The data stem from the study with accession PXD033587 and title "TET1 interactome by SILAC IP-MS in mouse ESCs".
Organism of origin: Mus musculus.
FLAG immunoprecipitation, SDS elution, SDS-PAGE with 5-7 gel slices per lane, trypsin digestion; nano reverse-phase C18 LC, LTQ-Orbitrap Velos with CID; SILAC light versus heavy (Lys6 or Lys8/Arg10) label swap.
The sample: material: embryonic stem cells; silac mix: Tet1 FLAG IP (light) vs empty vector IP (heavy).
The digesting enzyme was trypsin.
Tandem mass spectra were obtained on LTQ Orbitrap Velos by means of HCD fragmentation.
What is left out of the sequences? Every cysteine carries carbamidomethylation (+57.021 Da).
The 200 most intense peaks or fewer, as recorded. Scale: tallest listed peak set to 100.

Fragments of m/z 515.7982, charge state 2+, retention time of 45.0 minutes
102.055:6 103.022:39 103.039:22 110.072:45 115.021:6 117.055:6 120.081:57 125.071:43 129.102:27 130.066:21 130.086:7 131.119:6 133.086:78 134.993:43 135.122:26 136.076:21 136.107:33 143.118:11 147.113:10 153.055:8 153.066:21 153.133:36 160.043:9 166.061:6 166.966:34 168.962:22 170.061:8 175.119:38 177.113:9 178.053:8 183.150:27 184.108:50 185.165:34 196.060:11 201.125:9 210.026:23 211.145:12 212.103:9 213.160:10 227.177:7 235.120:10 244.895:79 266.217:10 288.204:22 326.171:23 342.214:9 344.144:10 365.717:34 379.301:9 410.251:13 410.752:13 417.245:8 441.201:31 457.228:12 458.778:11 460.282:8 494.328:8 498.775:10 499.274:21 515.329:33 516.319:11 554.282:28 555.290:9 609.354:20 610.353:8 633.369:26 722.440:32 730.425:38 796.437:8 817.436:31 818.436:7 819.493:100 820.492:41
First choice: NPPIDDLIK(+6.02) (confidence 99%)
Mods: a heavy SILAC label on K9 | Formula: C40[13C]6H77N11O15 | Calculated monoisotopic mass: 1029.5802 Da | Bonds covered: 8 of 8 | Measured neutral mass: 1029.582 Da
Interpreted peaks:
135.122,y1-18
136.107,y1-17
153.133,y1
184.108,a2
212.103,b2
266.217,y2
326.171,internal PID
344.144,internal IDD
379.301,y3
410.251,y7^2+
410.752,y7^2+ iso1
441.201,internal PIDD
457.228,internal IDDL
458.778,y8^2+
494.328,y4
554.282,internal PIDDL
555.290,internal PIDDL iso1
609.354,y5
610.353,y5 iso1
722.440,y6
819.493,y7
820.492,y7 iso1